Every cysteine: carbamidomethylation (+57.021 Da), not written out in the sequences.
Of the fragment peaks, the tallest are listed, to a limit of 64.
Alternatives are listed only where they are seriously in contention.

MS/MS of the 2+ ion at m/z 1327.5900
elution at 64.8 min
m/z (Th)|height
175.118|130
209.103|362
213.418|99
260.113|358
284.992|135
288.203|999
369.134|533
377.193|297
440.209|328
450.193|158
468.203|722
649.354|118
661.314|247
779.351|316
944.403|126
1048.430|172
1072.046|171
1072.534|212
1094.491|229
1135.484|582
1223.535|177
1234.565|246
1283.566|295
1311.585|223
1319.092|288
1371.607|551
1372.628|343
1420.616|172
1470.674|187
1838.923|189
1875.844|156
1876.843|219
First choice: HACVPVDFEEVHVSSNADEEDIR (very high)
Mods: only the fixed ones; Formula: C111H168N32O42S; Precursor mass error: -2.3 ppm; Bond coverage: 11 of 22; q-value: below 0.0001; Species: Homo sapiens; Order not shown by the fragments: H1-A2, P5-D7, F8-E10, S14-D18, E19-D21
Fragment matches:
* 175.12 = y1
* 209.10 = b2
* 288.20 = y2
* 369.13 = b3
* 440.21 = a4
* 450.19 = b4-H2O
* 468.20 = b4
* 661.31 = y5
* 779.35 = b7
* 944.40 = y8-NH3
* 1135.48 = y10
* 1223.54 = y21^2+
* 1234.57 = y11
* 1283.57 = b11
* 1319.09 = precursor-NH3^2+
* 1371.61 = y12
* 1420.62 = b12
* 1470.67 = y13
* 1875.84 = y16
* 1876.84 = y16 M+1

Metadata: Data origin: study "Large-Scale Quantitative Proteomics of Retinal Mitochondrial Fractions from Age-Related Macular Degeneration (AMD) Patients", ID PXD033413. In terms of species, the sample is from Homo sapiens. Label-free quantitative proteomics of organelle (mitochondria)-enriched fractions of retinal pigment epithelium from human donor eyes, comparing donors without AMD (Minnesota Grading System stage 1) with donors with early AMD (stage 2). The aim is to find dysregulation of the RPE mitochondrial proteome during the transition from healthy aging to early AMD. Conditions of this sample: material: retinal pigment epithelium, organelle-enriched fraction; clinical group: early AMD (Minnesota Grading System stage 2). Protease: trypsin. Instrument of acquisition: Orbitrap Fusion Lumos.